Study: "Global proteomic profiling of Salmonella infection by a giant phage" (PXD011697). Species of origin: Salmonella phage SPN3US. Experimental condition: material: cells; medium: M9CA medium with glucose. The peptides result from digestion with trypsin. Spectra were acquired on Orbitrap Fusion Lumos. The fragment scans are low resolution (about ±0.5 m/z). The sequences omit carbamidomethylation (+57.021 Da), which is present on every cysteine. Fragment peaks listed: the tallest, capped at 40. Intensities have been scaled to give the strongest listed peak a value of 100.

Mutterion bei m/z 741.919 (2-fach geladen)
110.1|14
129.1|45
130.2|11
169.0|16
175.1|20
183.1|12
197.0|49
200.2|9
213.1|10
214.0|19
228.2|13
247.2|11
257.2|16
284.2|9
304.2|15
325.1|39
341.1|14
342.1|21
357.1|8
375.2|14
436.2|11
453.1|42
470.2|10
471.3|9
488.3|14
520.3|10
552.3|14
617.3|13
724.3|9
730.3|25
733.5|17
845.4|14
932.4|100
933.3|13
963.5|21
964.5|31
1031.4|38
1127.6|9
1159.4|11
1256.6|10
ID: KVEYPIAIVEGHK (almost certain, 99%)
Mods: none
Elemental formula: C69H111N17O19
Share of listed intensity explained: 34%
Bond coverage: 9 of 12
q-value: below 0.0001
Observed mass: 1481.823 Da
Order taken from the database: K1-V2, I8-V9, H12-K13
Explained peaks: 110.1 immonium H; 129.1 y1-H2O; 200.2 a2; 228.2 b2; 284.2 y2; 341.1 y3; 342.1 y6 2+; 357.1 b3; 453.1 y4-NH3; 470.2 y4; 520.3 b4; 552.3 y5-NH3; 617.3 b5; 730.3 b6; 963.5 y9